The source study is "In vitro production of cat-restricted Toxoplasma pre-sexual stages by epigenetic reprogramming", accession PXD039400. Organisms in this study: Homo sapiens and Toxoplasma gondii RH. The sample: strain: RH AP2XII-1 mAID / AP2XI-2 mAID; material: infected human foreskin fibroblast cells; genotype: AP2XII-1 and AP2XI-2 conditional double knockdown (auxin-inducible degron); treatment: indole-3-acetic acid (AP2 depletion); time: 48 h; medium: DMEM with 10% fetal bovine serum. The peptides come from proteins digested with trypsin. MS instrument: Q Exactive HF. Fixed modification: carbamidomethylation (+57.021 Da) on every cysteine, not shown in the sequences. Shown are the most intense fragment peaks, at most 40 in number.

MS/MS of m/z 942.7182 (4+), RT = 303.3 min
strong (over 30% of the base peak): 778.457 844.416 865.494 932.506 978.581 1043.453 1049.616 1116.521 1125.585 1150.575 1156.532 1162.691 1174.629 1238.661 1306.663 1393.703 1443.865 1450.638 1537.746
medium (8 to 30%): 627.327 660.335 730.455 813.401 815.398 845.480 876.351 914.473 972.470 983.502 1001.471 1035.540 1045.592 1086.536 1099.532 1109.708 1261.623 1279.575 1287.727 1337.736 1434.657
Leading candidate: FTIGHAWTSDYGNPENEEEFPAILAISPLHNIGK
Posterior probability: 90%
Next best: none in contention
PTMs: none | Monoisotopic mass: 3766.8267 Da | Error: +4.5 ppm | Intensity explained: 43% | Backbone bonds with an ion: 12 of 33 | Protein match: Prolyl endopeptidase (BN1205_033470, B9QH13) | Protein's organism: Toxoplasma gondii | Precursor neutral mass: 3766.844 Da
Marked peaks:
| m/z | ion |
|---|---|
| 1443.865 | y14 |
| 1450.638 | b13 |
| 1049.616 | y10 |
| 865.494 | y8 |
| 1162.691 | y11 |
| 978.581 | y9 |
| 1116.521 | b10 |
| 778.457 | y7 |
| 1279.575 | b11 |
| 813.401 | b7 |
| 627.327 | b6 |
| 1001.471 | b9 |